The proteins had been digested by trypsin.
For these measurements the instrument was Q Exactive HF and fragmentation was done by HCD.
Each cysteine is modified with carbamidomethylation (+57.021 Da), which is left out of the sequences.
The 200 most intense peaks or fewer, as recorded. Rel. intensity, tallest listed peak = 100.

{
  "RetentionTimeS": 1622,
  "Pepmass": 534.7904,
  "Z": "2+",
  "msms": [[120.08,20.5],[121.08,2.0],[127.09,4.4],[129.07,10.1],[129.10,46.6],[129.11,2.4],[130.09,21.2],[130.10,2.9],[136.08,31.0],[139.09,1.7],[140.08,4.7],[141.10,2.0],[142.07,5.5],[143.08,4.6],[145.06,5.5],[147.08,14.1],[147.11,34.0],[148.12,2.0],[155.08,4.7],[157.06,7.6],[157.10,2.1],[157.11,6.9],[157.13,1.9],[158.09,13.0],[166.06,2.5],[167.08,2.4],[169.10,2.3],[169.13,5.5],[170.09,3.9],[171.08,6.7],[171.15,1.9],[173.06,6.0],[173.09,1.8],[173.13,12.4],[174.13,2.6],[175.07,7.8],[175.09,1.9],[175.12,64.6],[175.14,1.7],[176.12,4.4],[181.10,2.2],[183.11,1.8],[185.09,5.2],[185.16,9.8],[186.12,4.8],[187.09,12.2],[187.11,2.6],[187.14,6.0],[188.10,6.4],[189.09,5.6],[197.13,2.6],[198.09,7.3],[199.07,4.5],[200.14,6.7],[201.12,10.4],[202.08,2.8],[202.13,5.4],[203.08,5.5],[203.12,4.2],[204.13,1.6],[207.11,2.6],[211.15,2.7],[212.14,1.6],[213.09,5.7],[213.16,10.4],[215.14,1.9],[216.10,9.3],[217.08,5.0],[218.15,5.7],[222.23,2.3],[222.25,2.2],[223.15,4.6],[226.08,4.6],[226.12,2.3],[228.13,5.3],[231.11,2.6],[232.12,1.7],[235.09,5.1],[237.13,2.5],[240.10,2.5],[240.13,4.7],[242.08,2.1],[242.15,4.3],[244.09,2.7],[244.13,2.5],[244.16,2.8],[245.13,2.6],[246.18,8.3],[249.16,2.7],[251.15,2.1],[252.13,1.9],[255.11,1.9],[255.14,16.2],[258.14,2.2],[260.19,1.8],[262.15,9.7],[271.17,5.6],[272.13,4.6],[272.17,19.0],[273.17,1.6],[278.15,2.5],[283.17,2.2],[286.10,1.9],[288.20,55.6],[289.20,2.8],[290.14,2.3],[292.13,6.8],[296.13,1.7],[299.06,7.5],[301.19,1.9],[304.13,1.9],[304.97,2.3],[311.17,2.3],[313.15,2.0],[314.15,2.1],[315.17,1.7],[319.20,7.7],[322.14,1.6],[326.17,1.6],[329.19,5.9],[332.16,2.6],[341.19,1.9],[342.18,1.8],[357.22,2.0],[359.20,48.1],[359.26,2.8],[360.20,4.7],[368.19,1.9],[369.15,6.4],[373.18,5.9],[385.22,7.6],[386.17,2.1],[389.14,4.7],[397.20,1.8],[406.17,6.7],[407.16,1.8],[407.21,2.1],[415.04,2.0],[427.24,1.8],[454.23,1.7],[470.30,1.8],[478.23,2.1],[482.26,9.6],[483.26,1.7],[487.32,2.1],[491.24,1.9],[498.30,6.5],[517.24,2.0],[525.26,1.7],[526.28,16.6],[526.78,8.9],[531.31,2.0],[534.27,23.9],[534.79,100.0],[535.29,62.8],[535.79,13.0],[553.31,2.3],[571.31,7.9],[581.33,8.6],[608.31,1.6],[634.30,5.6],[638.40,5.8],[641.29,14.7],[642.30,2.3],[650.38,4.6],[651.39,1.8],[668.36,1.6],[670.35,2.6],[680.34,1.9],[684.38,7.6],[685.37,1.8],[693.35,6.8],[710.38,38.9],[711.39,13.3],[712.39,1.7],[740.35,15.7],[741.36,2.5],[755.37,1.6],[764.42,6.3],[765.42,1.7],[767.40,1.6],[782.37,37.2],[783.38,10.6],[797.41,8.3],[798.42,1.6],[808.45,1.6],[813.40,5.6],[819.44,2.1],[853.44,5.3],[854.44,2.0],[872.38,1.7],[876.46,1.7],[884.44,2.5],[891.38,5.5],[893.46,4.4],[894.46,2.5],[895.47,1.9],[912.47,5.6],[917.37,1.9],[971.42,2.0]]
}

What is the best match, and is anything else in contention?
RVELPDSPR (0.99)

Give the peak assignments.
y1 175.12, y2 272.17, y3 359.20, y6 684.38, y7 813.40, y7++ 407.21, y8 912.47, b3 385.22, b4 498.30, b6 710.38, b7 797.41, y1-H2O 157.11, y1-NH3 158.09, y2-NH3 255.14, y3-H2O 341.19, y3-NH3 342.18, b3-NH3 368.19, b6-NH3 693.35, b8-H2O 876.46, a1 129.11, a3 357.22, a4 470.30, precursor-NH3++ 526.28, precursor++ 534.79, internal LPD 326.17, y1 isotope 176.12, y2 isotope 273.17, y3 isotope 360.20, precursor-NH3++ isotope 526.78, precursor++ isotope 535.29, precursor++ 2nd isotope 535.79, b6 isotope 711.39, b6 2nd isotope 712.39